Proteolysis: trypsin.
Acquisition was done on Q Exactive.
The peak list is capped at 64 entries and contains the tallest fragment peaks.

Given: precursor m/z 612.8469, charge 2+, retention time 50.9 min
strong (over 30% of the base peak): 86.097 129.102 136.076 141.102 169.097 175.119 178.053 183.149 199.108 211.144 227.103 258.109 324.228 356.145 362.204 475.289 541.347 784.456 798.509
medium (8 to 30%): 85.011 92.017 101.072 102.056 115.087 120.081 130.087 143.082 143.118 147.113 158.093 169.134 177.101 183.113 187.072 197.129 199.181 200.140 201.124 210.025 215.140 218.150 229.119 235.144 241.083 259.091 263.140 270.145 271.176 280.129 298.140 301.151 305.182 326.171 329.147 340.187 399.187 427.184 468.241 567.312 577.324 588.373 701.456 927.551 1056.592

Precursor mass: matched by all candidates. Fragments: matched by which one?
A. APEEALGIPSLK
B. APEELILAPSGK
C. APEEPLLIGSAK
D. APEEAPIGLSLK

C = APEEPLLIGSAK.

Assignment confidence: very strong, 99%
Marked peaks: immonium L/I = 86.097 | y8 = 798.509 | a2 = 141.102 | b2 = 169.097 | y4 = 362.204 | int PEE = 356.145 | y5 = 475.289 | int PLL = 324.228 | y1-H2O = 129.102 | y1 = 147.113 | y6 = 588.373 | b3 = 298.140 | immonium E = 102.056 | y10 = 1056.592 | y9 = 927.551 | y11^2+ = 577.324 | y1-NH3 = 130.087 | b4 = 427.184 | y2 = 218.150 | y2-NH3 = 201.124 | int EPL = 340.187 | y3 = 305.182 | b3-H2O = 280.129 | y2-H2O = 200.140 | y7 = 701.456 | a3 = 270.145 | a4 = 399.187